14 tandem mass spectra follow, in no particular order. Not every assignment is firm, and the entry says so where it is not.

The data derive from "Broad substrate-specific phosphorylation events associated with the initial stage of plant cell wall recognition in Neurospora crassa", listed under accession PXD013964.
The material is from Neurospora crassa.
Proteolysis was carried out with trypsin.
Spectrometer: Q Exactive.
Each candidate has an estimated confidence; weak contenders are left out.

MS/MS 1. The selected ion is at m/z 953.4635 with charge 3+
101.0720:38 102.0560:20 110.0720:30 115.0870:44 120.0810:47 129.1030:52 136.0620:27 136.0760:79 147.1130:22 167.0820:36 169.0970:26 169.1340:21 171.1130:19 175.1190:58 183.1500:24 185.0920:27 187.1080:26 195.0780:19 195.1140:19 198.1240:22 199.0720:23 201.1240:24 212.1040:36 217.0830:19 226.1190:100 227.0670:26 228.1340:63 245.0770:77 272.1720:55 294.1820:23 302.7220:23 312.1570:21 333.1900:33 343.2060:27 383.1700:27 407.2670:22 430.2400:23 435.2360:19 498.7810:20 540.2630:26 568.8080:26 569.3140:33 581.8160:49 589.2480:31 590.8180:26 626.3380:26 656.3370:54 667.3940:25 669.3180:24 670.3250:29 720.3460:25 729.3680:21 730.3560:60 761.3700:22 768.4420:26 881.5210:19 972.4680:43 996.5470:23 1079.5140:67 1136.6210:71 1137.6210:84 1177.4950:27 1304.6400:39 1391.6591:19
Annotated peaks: a1 = 101.0720, Imm-E = 102.0560, y1 = 175.1190, y2 = 272.1720, y3 = 343.2060, y4 = 430.2400, b9++ = 498.7810, y10-H3PO4++ = 540.2630, y10++ = 589.2480, b11-H2O++ = 590.8180, b12-H2O++ = 626.3380, y6 = 656.3370, b6 = 667.3940, b7 = 768.4420, b8 = 881.5210, b9 = 996.5470, y10-H3PO4 = 1079.5140, y10 = 1177.4950, y12-H3PO4 = 1304.6400, y13-H3PO4 = 1391.6591
Shortlist:
  QRAPTITIDTTAVSPQPQES[Phospho]PESAPR via the M+1 peak (90%)
Calculated monoisotopic mass: 2856.3655 Da
Matched intensity: 29%
Neutral mass: 2857.369 Da (M+1 peak)
Order taken from the database: Q1-I6, T10-Q16, P17-S20, P21-E22

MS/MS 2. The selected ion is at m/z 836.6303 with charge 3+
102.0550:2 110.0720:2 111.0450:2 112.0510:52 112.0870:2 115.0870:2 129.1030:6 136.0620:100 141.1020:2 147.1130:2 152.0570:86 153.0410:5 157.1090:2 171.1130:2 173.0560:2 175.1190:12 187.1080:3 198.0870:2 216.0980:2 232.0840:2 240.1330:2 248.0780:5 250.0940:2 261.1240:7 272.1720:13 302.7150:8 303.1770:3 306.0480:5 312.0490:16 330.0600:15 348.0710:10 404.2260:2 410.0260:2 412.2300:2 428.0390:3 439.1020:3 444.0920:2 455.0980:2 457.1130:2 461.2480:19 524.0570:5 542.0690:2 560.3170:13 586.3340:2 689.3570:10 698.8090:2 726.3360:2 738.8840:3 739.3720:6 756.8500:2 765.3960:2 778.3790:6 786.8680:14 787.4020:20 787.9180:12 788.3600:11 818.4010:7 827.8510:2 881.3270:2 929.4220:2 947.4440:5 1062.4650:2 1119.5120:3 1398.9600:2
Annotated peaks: Imm-E = 102.0550, Imm-R-NH3 = 112.0870, y1-H2O = 157.1090, y1 = 175.1190, y3 = 303.1770, y4 = 404.2260, y5 = 461.2480, y6 = 560.3170, y7 = 689.3570, y8 = 818.4010, b9-H3PO4 = 881.3270, y9-H2O = 929.4220, y9 = 947.4440, y10 = 1062.4650
Shortlist:
  SGGS[Phospho]VRS[Phospho]MGS[Phospho]ENGDEEEVGTGAR (30%)
  S[Phospho]GGSVRS[Phospho]MGS[Phospho]ENGDEEEVGTGAR (30%)
  S[Phospho]GGS[Phospho]VRSMGS[Phospho]ENGDEEEVGTGAR (25%)
  none of these (15%)
Neutral mass: 2506.869 Da

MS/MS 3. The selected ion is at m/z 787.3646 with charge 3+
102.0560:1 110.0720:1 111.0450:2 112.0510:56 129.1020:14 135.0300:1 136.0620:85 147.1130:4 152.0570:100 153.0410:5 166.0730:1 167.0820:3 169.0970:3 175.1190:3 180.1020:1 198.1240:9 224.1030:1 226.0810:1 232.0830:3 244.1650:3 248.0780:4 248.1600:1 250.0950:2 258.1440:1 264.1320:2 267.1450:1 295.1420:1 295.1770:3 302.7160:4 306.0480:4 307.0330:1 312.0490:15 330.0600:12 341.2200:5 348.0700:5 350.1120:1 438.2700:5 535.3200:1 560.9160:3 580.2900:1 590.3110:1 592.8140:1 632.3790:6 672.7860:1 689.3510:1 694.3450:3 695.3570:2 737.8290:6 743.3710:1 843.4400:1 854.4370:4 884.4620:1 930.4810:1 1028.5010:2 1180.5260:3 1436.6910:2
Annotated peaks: Imm-E = 102.0560, y1-H2O = 129.1020, y1 = 147.1130, b2-H3PO4 = 198.1240, y2 = 244.1650, b3-H3PO4 = 295.1770, y3 = 341.2200, y4 = 438.2700, y5 = 535.3200, y6 = 632.3790, y18-H3PO4++ = 884.4620
Shortlist:
  S[Phospho]KPTTPSNEQAGGPS[Phospho]KPPPPPK via the M+1 peak (50%)
  S[Phospho]KPTT[Phospho]PSNEQAGGPSKPPPPPK via the M+1 peak (20%)
  S[Phospho]KPTTPS[Phospho]NEQAGGPSKPPPPPK via the M+1 peak (5%)
  none of these (25%)
Neutral mass: 2359.072 Da (M+1 peak)

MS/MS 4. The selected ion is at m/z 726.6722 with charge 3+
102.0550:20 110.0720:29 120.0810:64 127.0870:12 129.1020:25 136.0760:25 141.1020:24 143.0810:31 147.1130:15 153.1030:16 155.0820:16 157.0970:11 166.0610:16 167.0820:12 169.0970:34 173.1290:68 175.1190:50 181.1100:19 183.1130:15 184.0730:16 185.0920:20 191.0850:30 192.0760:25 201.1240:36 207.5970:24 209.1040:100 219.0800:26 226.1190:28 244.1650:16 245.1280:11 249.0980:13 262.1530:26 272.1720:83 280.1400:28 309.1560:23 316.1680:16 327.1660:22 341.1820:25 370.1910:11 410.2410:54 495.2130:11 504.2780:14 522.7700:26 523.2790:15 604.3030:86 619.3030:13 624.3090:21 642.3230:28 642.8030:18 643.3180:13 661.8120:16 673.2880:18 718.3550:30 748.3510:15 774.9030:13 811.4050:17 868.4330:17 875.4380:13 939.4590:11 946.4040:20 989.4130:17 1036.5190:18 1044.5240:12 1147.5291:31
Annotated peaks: Imm-F = 120.0810, a2 = 127.0870, b2 = 155.0820, y1 = 175.1190, b3 = 226.1190, y2 = 272.1720, b4-H2O = 309.1560, internal PFA = 316.1680, b4 = 327.1660, b7-H2O = 624.3090, b7 = 642.3230, y8-H3PO4 = 811.4050, y9-H3PO4 = 868.4330, y11-H3PO4 = 1036.5190, b11 = 1044.5240
Shortlist:
  PGATPFAPAFSPAGPSQASS[Phospho]PR (65%)
  PGATPFAPAFSPAGPSQAS[Phospho]SPR (15%)
  PGATPFAPAFSPAGPS[Phospho]QASSPR (10%)
Neutral mass: 2176.995 Da

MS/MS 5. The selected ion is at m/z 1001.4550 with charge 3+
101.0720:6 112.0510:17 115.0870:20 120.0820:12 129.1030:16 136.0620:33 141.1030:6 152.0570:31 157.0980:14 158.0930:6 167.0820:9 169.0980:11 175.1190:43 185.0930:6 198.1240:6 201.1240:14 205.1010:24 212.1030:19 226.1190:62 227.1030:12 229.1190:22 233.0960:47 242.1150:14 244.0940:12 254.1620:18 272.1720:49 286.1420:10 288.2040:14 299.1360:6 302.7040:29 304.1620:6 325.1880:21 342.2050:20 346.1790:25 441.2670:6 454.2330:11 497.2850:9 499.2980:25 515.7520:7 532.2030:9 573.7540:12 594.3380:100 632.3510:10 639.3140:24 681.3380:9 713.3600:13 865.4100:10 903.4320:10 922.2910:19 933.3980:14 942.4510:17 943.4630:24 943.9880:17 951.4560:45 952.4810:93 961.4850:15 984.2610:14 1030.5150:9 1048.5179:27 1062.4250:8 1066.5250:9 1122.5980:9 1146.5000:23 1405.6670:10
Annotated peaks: Imm-Q = 101.0720, y1-NH3 = 158.0930, y1 = 175.1190, a2 = 205.1010, b2 = 233.0960, y2-H2O = 254.1620, y2 = 272.1720, internal PNS = 299.1360, internal PQV = 325.1880, b3 = 346.1790, internal EPQV = 454.2330, y4 = 497.2850, y10++ = 573.7540, y5 = 594.3380, internal PQVENA = 639.3140, y9-H3PO4 = 951.4560, y10-H3PO4 = 1048.5179, y10 = 1146.5000
Shortlist:
  TMILTNSNDPEPQVENAPNSSS[Phospho]PPQPR via the M+2 peak (55%)
  TMILTNSNDPEPQVENAPNSS[Phospho]SPPQPR via the M+2 peak (20%)
  TMILTNSNDPEPQVENAPNS[Phospho]SSPPQPR via the M+2 peak (15%)
Neutral mass: 3001.343 Da (M+2 peak)

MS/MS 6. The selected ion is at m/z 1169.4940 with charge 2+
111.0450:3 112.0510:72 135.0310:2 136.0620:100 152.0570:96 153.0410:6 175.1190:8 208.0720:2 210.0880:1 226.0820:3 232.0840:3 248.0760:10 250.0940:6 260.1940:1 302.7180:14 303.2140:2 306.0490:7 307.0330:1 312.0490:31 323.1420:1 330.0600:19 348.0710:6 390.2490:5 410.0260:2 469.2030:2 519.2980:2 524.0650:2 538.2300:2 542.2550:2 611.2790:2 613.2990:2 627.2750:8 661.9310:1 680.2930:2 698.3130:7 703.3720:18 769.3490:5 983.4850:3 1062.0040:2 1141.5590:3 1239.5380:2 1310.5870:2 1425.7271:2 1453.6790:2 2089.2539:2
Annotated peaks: y1 = 175.1190, y2 = 303.2140, y3 = 390.2490, y4 = 519.2980, y6 = 703.3720, y12-H3PO4 = 1141.5590, y12 = 1239.5380, y13 = 1310.5870, y16-H3PO4 = 1425.7271
Shortlist:
  AS[Phospho]STTGSAAAAAAGGGPTS[Phospho]PSESKR via the M+1 peak (25%)
  ASS[Phospho]TTGSAAAAAAGGGPTS[Phospho]PSESKR via the M+1 peak (25%)
  ASST[Phospho]TGSAAAAAAGGGPTS[Phospho]PSESKR via the M+1 peak (15%)
  ASSTT[Phospho]GSAAAAAAGGGPTS[Phospho]PSESKR via the M+1 peak (10%)
  none of these (25%)
Neutral mass: 2336.973 Da (M+1 peak)

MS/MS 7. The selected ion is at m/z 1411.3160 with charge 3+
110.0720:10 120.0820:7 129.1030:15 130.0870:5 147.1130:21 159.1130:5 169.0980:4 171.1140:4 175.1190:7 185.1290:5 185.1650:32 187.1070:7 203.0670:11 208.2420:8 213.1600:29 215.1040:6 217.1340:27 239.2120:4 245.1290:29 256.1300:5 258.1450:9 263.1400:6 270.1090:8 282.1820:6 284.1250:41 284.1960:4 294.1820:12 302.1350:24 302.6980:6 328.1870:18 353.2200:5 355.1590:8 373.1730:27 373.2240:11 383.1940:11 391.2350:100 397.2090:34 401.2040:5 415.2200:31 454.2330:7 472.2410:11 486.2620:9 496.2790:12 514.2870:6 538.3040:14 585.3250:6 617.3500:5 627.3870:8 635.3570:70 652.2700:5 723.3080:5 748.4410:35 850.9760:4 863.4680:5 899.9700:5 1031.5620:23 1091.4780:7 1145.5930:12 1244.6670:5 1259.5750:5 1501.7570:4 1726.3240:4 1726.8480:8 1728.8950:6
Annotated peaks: Imm-H = 110.0720, Imm-F = 120.0820, y1-H2O = 129.1030, y1-NH3 = 130.0870, y1 = 147.1130, internal SV-CO = 159.1130, internal AP = 169.0980, internal VA = 171.1140, a2 = 185.1650, internal SV = 187.1070, internal DS = 203.0670, b2 = 213.1600, internal VD = 215.1040, internal PF-CO = 217.1340, internal PF = 245.1290, internal SVA = 258.1450, internal PGD = 270.1090, internal PAD = 284.1250, y2 = 294.1820, internal VDS = 302.1350, b3 = 328.1870, internal DSVA = 373.1730, y3-H2O = 373.2240, y3 = 391.2350, b4-H2O = 397.2090, internal VDSV = 401.2040, b4 = 415.2200, b5-H2O = 496.2790, b5 = 514.2870, y4 = 538.3040, b6 = 585.3250, y5 = 635.3570, y6 = 748.4410, y7 = 863.4680, y9 = 1031.5620, y10 = 1145.5930, y11 = 1244.6670, y13 = 1501.7570, y16 = 1728.8950
Shortlist:
  IVDSVAPGDS[Phospho]ASHAGIES[Phospho]PSHSQLGGIQEVNPADIPFPFK via the M+1 peak (20%)
  IVDSVAPGDSAS[Phospho]HAGIES[Phospho]PSHSQLGGIQEVNPADIPFPFK via the M+1 peak (15%)
  IVDSVAPGDSASHAGIES[Phospho]PSHS[Phospho]QLGGIQEVNPADIPFPFK via the M+1 peak (10%)
  IVDSVAPGDSASHAGIES[Phospho]PS[Phospho]HSQLGGIQEVNPADIPFPFK via the M+1 peak (10%)
  none of these (45%)
Neutral mass: 4230.926 Da (M+1 peak)

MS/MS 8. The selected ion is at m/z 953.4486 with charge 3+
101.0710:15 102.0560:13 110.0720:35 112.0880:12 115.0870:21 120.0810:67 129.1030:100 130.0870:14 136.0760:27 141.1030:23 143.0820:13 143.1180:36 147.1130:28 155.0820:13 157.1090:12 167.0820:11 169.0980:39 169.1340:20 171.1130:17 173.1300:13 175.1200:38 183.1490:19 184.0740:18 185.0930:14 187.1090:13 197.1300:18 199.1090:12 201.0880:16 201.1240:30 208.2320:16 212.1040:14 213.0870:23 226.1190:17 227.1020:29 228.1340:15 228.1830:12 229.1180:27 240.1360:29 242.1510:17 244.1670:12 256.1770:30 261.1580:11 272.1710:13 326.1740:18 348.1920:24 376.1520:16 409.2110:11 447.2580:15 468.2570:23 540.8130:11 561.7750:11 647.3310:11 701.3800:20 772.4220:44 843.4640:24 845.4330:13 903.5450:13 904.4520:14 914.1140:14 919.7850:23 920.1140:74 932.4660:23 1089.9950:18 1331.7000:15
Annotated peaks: Imm-Q = 101.0710, Imm-E = 102.0560, Imm-H = 110.0720, Imm-R-NH3 = 112.0880, Imm-F = 120.0810, y1-H2O = 157.1090, y1 = 175.1200, b2 = 201.0880, b11-H3PO4++ = 561.7750, y7 = 701.3800, y9 = 845.4330, y10 = 932.4660
Shortlist:
  AES[Phospho]TVSGQRHSISFTSGLSGSPPGAGFR via the M+1 peak (20%)
  AEST[Phospho]VSGQRHSISFTSGLSGSPPGAGFR via the M+1 peak (15%)
  AESTVS[Phospho]GQRHSISFTSGLSGSPPGAGFR via the M+1 peak (15%)
  AESTVSGQRHS[Phospho]ISFTSGLSGSPPGAGFR via the M+1 peak (5%)
  none of these (45%)
Neutral mass: 2857.324 Da (M+1 peak)

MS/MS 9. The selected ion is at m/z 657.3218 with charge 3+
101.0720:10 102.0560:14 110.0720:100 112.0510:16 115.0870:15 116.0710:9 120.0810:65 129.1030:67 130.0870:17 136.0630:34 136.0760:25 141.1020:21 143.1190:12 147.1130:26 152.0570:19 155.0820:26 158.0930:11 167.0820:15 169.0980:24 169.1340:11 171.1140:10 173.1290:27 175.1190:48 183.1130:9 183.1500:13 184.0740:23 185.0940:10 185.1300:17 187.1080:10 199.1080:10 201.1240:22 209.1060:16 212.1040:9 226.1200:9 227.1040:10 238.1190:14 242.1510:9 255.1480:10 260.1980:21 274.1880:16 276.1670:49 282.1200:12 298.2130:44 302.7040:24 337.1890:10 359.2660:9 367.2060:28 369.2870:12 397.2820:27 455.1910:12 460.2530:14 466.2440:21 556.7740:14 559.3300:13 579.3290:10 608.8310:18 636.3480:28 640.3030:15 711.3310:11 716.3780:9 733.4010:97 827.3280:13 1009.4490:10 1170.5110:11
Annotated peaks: no ion series assigned
Shortlist: no reliable match
Neutral mass: 1968.944 Da

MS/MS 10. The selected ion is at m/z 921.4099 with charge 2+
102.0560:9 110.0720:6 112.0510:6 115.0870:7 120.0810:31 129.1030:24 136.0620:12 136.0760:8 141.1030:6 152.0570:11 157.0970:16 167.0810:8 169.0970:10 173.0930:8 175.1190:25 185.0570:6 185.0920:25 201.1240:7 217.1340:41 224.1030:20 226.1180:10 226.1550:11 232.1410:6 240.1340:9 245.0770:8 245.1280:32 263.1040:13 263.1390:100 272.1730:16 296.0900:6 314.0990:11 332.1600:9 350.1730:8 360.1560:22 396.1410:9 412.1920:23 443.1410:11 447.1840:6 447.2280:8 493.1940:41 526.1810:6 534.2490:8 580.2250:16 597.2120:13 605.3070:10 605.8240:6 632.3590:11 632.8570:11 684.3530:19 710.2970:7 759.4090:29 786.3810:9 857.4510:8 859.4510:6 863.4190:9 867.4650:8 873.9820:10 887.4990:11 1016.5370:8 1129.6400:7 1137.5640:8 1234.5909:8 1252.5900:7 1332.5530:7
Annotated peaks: Imm-E = 102.0560, Imm-F = 120.0810, b2 = 173.0930, y2-H2O = 245.1280, y2 = 263.1390, y3-H2O = 332.1600, y3 = 350.1730, y4 = 447.2280, y5 = 534.2490, y7 = 759.4090, y14-H3PO4++ = 786.3810, y8 = 887.4990, y9 = 1016.5370, y10 = 1129.6400
Shortlist:
  ATS[Phospho]DEEIEKPKSPSPF (98%)
Calculated monoisotopic mass: 1840.8132 Da
Matched intensity: 31%
Neutral mass: 1840.805 Da
Order taken from the database: A1-T2, S3-E6, P10-K11, P15-F16

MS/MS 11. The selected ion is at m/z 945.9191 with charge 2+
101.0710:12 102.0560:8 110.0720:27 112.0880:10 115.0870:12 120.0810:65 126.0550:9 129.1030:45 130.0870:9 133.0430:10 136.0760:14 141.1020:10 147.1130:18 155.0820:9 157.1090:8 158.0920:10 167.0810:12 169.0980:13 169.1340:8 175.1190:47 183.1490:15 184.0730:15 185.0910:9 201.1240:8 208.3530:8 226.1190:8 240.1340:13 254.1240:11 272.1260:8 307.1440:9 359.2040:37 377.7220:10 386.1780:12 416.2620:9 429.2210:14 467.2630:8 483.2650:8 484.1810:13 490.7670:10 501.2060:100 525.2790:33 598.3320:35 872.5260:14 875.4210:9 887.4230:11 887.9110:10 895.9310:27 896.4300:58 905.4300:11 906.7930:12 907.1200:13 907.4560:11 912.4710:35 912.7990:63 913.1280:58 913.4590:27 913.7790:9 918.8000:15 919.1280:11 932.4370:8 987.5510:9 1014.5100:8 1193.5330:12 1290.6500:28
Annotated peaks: Imm-R-NH3 = 112.0880, Imm-F = 120.0810, Imm-Y = 136.0760, y1-H2O = 157.1090, y1-NH3 = 158.0920, y1 = 175.1190, b2-NH3 = 254.1240, y3 = 359.2040, b3 = 386.1780, b4-NH3 = 484.1810, b4 = 501.2060, y6-H3PO4 = 598.3320, precursor-H3PO4++ = 895.9310, precursor-H3PO4++ M+1 = 896.4300, b10 = 1193.5330, y12-H3PO4 = 1290.6500
Shortlist:
  NRDDPFYIGDLGS[Phospho]PSR via the M+2 peak (70%)
  none of these (30%)
Neutral mass: 1889.824 Da (M+2 peak)

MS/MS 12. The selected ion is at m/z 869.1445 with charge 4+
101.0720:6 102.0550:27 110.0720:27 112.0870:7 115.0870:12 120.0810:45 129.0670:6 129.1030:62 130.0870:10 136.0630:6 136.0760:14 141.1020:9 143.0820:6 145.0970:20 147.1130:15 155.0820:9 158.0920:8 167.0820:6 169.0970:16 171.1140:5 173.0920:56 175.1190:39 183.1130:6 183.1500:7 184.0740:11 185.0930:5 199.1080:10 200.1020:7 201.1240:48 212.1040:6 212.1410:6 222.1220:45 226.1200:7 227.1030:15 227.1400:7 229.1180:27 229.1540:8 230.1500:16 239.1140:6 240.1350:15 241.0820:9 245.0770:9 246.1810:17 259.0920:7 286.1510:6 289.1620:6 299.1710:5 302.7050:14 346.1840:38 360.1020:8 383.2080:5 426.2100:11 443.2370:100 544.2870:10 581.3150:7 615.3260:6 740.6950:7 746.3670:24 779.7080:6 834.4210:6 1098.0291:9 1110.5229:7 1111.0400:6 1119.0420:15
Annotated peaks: Imm-E = 102.0550, Imm-H = 110.0720, Imm-F = 120.0810, y1-H2O = 129.1030, y1-NH3 = 130.0870, Imm-Y = 136.0760, y1 = 147.1130, b2-H2O = 212.1410, y2-NH3 = 229.1540, b2 = 230.1500, y2 = 246.1810, b3-H2O = 299.1710, y6-NH3 = 615.3260, y8 = 834.4210
Shortlist:
  TKSFEGY[Phospho]LNFLGDTHTPEASPEHSDTLGDVK via the M+1 peak (25%)
  TKS[Phospho]FEGYLNFLGDTHTPEASPEHSDTLGDVK via the M+1 peak (20%)
  TKSFEGYLNFLGDTHTPEAS[Phospho]PEHSDTLGDVK via the M+1 peak (5%)
  none of these (50%)
Neutral mass: 3472.549 Da (M+1 peak)

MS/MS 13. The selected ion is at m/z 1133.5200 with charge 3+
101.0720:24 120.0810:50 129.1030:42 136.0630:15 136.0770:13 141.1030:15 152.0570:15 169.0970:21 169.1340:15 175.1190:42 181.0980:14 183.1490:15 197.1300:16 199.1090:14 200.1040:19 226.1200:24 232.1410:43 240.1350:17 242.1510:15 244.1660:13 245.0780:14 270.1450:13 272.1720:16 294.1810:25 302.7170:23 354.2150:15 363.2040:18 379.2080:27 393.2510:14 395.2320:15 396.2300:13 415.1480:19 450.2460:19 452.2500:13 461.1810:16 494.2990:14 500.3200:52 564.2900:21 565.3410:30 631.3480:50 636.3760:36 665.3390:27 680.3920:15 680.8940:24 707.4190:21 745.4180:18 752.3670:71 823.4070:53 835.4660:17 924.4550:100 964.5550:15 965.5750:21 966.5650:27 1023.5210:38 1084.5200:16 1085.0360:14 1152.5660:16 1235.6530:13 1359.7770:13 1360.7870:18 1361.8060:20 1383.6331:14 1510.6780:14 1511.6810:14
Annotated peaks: Imm-Q = 101.0720, Imm-F = 120.0810, y1 = 175.1190, internal PT-H2O = 181.0980, internal PT = 199.1090, internal AQ = 200.1040, y2 = 232.1410, internal QL = 242.1510, internal DE = 245.0780, y3 = 379.2080, internal PSDD = 415.1480, y4 = 450.2460, b4-H2O = 461.1810, b5-H3PO4 = 494.2990, y5 = 564.2900, b6-H3PO4 = 565.3410, b7-H3PO4 = 636.3760, y6 = 665.3390, y7 = 752.3670, y8 = 823.4070, b9-H3PO4 = 835.4660, y9 = 924.4550, y10 = 1023.5210, y11 = 1152.5660, y15 = 1510.6780, y15 M+1 = 1511.6810
Shortlist:
  LS[Phospho]PTLAAAQLQLGPSDDEGADDEVTASTNAFGR via the M+1 peak (95%)
  LSPT[Phospho]LAAAQLQLGPSDDEGADDEVTASTNAFGR via the M+1 peak (5%)
Calculated monoisotopic mass: 3396.5359 Da
Matched intensity: 51%
Neutral mass: 3397.538 Da (M+1 peak)
Order taken from the database: L1-E18, G19-D22

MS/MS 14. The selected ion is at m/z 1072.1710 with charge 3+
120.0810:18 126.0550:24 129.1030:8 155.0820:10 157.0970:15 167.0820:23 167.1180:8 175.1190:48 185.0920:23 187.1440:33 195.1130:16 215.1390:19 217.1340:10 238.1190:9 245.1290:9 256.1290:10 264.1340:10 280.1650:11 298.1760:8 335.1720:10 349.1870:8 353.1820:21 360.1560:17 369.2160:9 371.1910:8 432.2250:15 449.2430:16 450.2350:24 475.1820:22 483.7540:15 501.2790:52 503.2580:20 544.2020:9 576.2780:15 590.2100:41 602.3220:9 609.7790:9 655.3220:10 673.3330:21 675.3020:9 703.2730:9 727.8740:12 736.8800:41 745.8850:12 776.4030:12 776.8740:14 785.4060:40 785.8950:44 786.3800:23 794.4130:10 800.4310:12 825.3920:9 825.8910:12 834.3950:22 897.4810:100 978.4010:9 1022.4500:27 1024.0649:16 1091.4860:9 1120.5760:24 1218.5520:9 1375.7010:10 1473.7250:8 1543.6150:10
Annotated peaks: Imm-F = 120.0810, internal PG = 155.0820, internal SP-CO = 157.0970, internal SP-H2O = 167.0820, y1 = 175.1190, internal SP = 185.0920, a2 = 187.1440, y3++ = 195.1130, b2 = 215.1390, internal PF-CO = 217.1340, internal ASP-H2O = 238.1190, internal PF = 245.1290, internal ASP = 256.1290, internal IPS-H2O = 280.1650, internal IPS = 298.1760, internal PPPG = 349.1870, internal ASPP = 353.1820, internal PFD = 360.1560, internal PSIA = 369.2160, b4-H2O = 371.1910, y8++ = 449.2430, internal PPPGT = 450.2350, internal PFDD = 475.1820, y9-H3PO4++ = 483.7540, y4 = 503.2580, internal PFDDD = 590.2100, y5 = 602.3220, y11++ = 609.7790, y15-H3PO4++ = 736.8800, y16-H3PO4++ = 785.4060, y7 = 800.4310, y16-H2O++ = 825.3920, y16-NH3++ = 825.8910, y16++ = 834.3950, y8 = 897.4810, b9 = 978.4010, b10 = 1091.4860, y11-H3PO4 = 1120.5760, y11 = 1218.5520, y14-H3PO4 = 1375.7010
Shortlist:
  TLSSPFDDDIPSIASPPPGTPGS[Phospho]PPTVNVDR via the M+1 peak (90%)
Calculated monoisotopic mass: 3212.4915 Da
Matched intensity: 67%
Neutral mass: 3213.491 Da (M+1 peak)
Order taken from the database: T1-L2, S3-D9, P11-S15, P16-T20, P21-S23, P25-T26, V29-D30